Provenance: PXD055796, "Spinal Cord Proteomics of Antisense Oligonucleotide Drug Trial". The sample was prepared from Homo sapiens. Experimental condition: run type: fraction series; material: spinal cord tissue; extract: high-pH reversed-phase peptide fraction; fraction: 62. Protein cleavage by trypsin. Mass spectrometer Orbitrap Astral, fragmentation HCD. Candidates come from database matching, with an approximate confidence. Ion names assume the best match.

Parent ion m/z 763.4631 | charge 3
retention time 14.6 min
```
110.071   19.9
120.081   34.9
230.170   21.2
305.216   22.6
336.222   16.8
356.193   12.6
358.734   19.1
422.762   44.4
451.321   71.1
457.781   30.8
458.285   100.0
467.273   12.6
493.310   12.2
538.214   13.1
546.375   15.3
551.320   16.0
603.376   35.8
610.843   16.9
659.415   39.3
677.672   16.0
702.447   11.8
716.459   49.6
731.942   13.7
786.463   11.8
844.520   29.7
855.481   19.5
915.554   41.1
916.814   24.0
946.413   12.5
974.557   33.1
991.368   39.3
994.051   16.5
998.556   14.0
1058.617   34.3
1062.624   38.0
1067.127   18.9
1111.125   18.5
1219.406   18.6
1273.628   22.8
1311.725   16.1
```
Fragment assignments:
ion	m/z
y1	451.32
y3	659.42
y6^2	493.31
b3	603.38
b4	716.46
b5	844.52
b6	915.55
b7	1062.62
int(LQN)	356.19
imm H	110.07
imm F	120.08
intact tag	305.22
Proposed peptide: (tmtpro)-QLGLQAFLQNLVAHK(tmtpro) 99%
Molecular formula: C93[13C]14H176N24[15N]4O26
Calculated mass: 2287.3662 Da
Mass error: +0.6 ppm
Matched intensity: 39%
Bond coverage: 8 of 14
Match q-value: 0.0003
Measured neutral mass: 2287.367 Da